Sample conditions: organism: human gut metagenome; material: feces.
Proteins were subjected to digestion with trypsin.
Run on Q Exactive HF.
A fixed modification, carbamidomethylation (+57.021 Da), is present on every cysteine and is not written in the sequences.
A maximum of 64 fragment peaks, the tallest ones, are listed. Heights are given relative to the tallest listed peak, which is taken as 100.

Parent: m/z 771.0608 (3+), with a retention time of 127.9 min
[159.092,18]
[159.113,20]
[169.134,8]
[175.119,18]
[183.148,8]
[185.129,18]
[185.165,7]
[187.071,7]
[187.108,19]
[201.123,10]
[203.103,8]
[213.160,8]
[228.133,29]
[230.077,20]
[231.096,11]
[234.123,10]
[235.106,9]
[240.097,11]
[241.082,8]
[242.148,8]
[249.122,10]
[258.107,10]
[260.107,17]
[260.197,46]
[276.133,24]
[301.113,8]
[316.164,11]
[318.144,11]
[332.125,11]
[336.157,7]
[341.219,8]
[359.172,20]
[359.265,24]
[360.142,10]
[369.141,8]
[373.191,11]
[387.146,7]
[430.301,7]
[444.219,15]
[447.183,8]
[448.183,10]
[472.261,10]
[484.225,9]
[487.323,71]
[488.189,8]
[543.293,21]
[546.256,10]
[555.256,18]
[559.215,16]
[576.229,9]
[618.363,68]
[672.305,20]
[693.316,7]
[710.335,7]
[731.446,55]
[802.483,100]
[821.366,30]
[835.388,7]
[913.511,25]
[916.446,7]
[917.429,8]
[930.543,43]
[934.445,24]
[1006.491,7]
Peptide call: VSFTEEQLADNFQALMGAVIK
Probability: 99%
Theoretical neutral mass: 2310.1566 Da; Precursor error: +1.7 ppm; Matched intensity: 76%; Measured neutral mass: 2310.161 Da; Order not fixed by the main ion series: V1-S2, F3-Q7, A9-F12, I20-K21
Peak labels:
[159.092,18] = ?
[159.113,20] = a2
[169.134,8] = ?
[175.119,18] = ?
[183.148,8] = ?
[185.129,18] = internal LA
[185.165,7] = internal VI-CO
[187.071,7] = internal AD
[187.108,19] = b2
[201.123,10] = ?
[203.103,8] = internal TE-CO
[213.160,8] = internal VI
[228.133,29] = internal GAV
[230.077,20] = internal DN
[231.096,11] = internal TE
[234.123,10] = ?
[235.106,9] = internal SF
[240.097,11] = internal EQ-H2O
[241.082,8] = ?
[242.148,8] = internal QL
[249.122,10] = internal FT
[258.107,10] = internal EQ
[260.107,17] = internal MGA
[260.197,46] = y2
[276.133,24] = internal FQ
[301.113,8] = internal ADN
[316.164,11] = b3-H2O
[318.144,11] = internal SFT-H2O
[332.125,11] = ?
[336.157,7] = internal SFT
[341.219,8] = internal GAVI
[359.172,20] = internal MGAV
[359.265,24] = y3
[360.142,10] = internal TEE
[369.141,8] = ?
[373.191,11] = internal ALMG
[387.146,7] = ?
[430.301,7] = y4
[444.219,15] = ?
[447.183,8] = ?
[448.183,10] = internal ADNF
[472.261,10] = ?
[484.225,9] = ?
[487.323,71] = y5
[488.189,8] = ?
[543.293,21] = ?
[546.256,10] = b5-H2O
[555.256,18] = ?
[559.215,16] = ?
[576.229,9] = ?
[618.363,68] = y6
[672.305,20] = ?
[693.316,7] = ?
[710.335,7] = ?
[731.446,55] = y7
[802.483,100] = y8
[821.366,30] = b7
[835.388,7] = ?
[913.511,25] = y9-NH3
[916.446,7] = b8-H2O
[917.429,8] = b8-NH3
[930.543,43] = y9
[934.445,24] = b8
[1006.491,7] = ?